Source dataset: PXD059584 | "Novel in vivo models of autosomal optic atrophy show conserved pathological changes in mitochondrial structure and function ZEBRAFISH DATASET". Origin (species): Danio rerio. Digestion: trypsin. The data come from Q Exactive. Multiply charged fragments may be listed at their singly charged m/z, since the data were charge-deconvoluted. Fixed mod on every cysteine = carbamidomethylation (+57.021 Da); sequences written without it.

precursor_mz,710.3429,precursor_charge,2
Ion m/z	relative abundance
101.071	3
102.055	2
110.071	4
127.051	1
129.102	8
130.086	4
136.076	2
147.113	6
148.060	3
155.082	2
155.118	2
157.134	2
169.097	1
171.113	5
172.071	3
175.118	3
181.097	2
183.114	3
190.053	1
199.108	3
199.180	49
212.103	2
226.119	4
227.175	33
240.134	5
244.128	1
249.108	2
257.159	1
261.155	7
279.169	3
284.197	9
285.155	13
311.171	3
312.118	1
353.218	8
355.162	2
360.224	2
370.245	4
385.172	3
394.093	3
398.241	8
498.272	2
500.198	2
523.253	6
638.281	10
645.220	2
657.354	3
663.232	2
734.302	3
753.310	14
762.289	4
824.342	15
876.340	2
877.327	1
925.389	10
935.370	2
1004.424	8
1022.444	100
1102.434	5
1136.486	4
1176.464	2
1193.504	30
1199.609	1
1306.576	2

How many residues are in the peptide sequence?
Residues: 13.

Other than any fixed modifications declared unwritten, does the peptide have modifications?
Yes. Mods: dioxidation on M10.

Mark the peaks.
147.113,y1
261.155,y2
360.224,y3
523.253,y4
638.281,y5
753.310,y6
824.342,y7
925.389,y8
1022.444,y9
1136.486,y10
1193.504,y11
1306.576,y12
227.175,b2
284.197,b3
398.241,b4
129.102,y1-18
130.086,y1-17
244.128,y2-17
1004.424,y9-18
199.180,a2
370.245,a4
171.113,internal LG
172.071,internal GN
181.097,internal PT-18
199.108,internal PT
212.103,internal NP
285.155,internal LGN
385.172,internal PTAD
394.093,internal DDM(diox)
500.198,internal PTADD
663.232,internal PTADDM(diox)

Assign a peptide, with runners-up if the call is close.
ILGNPTADDM(diox)VNK 0.90

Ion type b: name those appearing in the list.
b2, b3 and b4.

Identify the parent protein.
Myosin, light chain 1, alkali; skeletal, fast (myl1, Q6P0G6), residues 90 to 102.